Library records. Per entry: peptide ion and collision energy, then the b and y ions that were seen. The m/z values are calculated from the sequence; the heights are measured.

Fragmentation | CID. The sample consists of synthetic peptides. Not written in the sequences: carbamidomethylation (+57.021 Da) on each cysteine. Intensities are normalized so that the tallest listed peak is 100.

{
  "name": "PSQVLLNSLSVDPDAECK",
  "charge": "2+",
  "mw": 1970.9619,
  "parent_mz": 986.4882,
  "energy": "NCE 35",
  "mz": [307.143, 313.151, 412.219, 436.186, 507.223, 510.719, 525.303, 567.261, 622.250, 638.387, 719.303, 724.340, 752.430, 830.417, 834.330, 839.462, 894.446, 933.398, 937.962, 952.546, 1020.430, 1039.578, 1133.514, 1138.647, 1220.546, 1253.674, 1334.589, 1350.726, 1447.673, 1465.753, 1536.790, 1560.757, 1659.826, 1665.833, 1787.884, 1825.864],
  "I": [5, 6, 9, 2, 16, 1, 10, 1, 4, 16, 100, 2, 10, 1, 74, 7, 4, 17, 1, 11, 54, 5, 20, 7, 26, 51, 41, 1, 23, 6, 2, 13, 2, 4, 1, 2],
  "ann": ["y2", "b3", "b4", "y3", "y4", "y9++", "b5", "y10++", "y5", "b6", "y6", "y13++", "b7", "y15++", "y7", "b8", "y16++", "y8", "y17++", "b9", "y9", "b10", "y10", "b11", "y11", "b12", "y12", "b13", "y13", "b14", "b15", "y14", "y15", "b16", "y16", "b17"]
}

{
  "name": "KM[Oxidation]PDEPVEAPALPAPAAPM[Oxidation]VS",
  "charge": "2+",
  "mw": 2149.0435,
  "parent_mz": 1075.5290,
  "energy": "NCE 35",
  "mz": [352.154, 373.190, 449.206, 488.217, 520.244, 591.279, 591.281, 617.260, 688.333, 696.347, 714.313, 759.371, 813.381, 815.911, 851.429, 856.423, 899.956, 942.424, 969.507, 973.474, 1013.461, 1023.008, 1040.544, 1110.514, 1137.597, 1181.551, 1208.634, 1294.635, 1337.677, 1391.688, 1436.745, 1462.725, 1533.798, 1559.777, 1630.815, 1662.841, 1701.852, 1798.904, 1874.920],
  "I": [1, 1, 33, 2, 7, 1, 1, 3, 40, 1, 1, 3, 5, 1, 5, 100, 1, 16, 12, 6, 54, 33, 2, 1, 48, 10, 14, 91, 4, 1, 1, 43, 8, 1, 8, 2, 43, 1, 3],
  "ann": ["y3", "b3", "y4", "b4", "y5", "b11++", "y6", "b5", "y7", "b13++", "b6", "y8", "b7", "b16++", "b17++", "y9", "b18++", "b8", "y10", "b19++", "b9", "b20++", "y11", "b10", "y12", "b11", "y13", "b12", "y14", "b13", "y15", "b14", "y16", "b15", "b16", "y17", "b17", "b18", "y19"]
}

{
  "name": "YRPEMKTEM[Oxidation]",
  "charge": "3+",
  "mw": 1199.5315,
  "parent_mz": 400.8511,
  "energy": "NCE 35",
  "mz": [160.589, 166.053, 209.116, 262.623, 273.637, 295.096, 320.172, 328.143, 339.157, 392.664, 396.144, 403.205, 417.224, 441.191, 453.729, 518.250, 519.241, 524.238, 546.267, 655.279, 677.308, 784.322, 805.403, 881.374],
  "I": [1, 22, 1, 1, 23, 2, 50, 15, 27, 12, 1, 1, 1, 59, 8, 100, 26, 31, 35, 14, 8, 1, 1, 1],
  "ann": ["b2++", "y1", "b3++", "y4++", "b4++", "y2", "b2", "y5++", "b5++", "y6++", "y3", "b6++", "b3", "y7++", "b7++", "b8++", "y8++", "y4", "b4", "y5", "b5", "y6", "b6", "y7"]
}

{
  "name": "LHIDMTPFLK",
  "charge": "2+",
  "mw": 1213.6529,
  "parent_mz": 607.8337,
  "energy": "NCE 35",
  "mz": [251.150, 260.197, 303.186, 356.178, 364.234, 407.265, 426.220, 478.239, 479.261, 504.318, 534.781, 551.292, 610.302, 711.349, 736.406, 808.402, 851.433, 955.471, 964.517, 1068.555, 1101.576],
  "I": [48, 2, 1, 1, 23, 2, 1, 1, 9, 15, 3, 41, 1, 9, 11, 1, 41, 6, 100, 9, 1],
  "ann": ["b2", "y2", "y5++", "b6++", "b3", "y3", "y7++", "b8++", "b4", "y4", "b9++", "y9++", "b5", "b6", "y6", "b7", "y7", "b8", "y8", "b9", "y9"]
}

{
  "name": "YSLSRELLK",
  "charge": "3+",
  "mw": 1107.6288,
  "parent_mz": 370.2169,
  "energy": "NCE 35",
  "mz": [130.602, 147.113, 187.144, 251.103, 260.197, 304.164, 329.716, 364.187, 373.232, 373.281, 425.227, 429.774, 451.219, 473.290, 481.769, 502.324, 607.320, 658.425, 736.362, 745.457, 849.446, 945.573, 962.531],
  "I": [1, 3, 1, 10, 1, 1, 2, 1, 3, 3, 1, 2, 1, 100, 1, 1, 1, 1, 1, 1, 1, 1, 1],
  "ann": ["y2++", "y1", "y3++", "b2", "y2", "b5++", "y5++", "b3", "y6++", "y3", "b7++", "y7++", "b4", "y8++", "b8++", "y4", "b5", "y5", "b6", "y6", "b7", "y8", "b8"]
}

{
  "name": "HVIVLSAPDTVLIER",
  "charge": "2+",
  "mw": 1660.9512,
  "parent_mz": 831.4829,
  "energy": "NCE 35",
  "mz": [237.135, 304.162, 350.219, 409.250, 417.246, 423.240, 449.287, 507.285, 517.287, 530.330, 562.371, 566.822, 607.343, 623.364, 629.398, 649.403, 679.906, 713.419, 720.440, 730.446, 744.427, 817.493, 845.473, 932.520, 942.525, 1013.563, 1033.568, 1100.595, 1132.636, 1213.679, 1245.720, 1312.747, 1358.804, 1425.831, 1487.847, 1524.900],
  "I": [5, 3, 15, 1, 2, 1, 23, 1, 2, 5, 30, 1, 3, 1, 1, 17, 1, 1, 40, 9, 1, 1, 2, 3, 100, 40, 1, 78, 3, 40, 2, 30, 2, 50, 2, 2],
  "ann": ["b2", "y2", "b3", "b8++", "y3", "y7++", "b4", "y9++", "b10++", "y4", "b5", "b11++", "y11++", "b12++", "y5", "b6", "b13++", "y13++", "b7", "y6", "b14++", "b8", "y7", "b9", "y8", "y9", "b10", "y10", "b11", "y11", "b12", "y12", "b13", "y13", "b14", "y14"]
}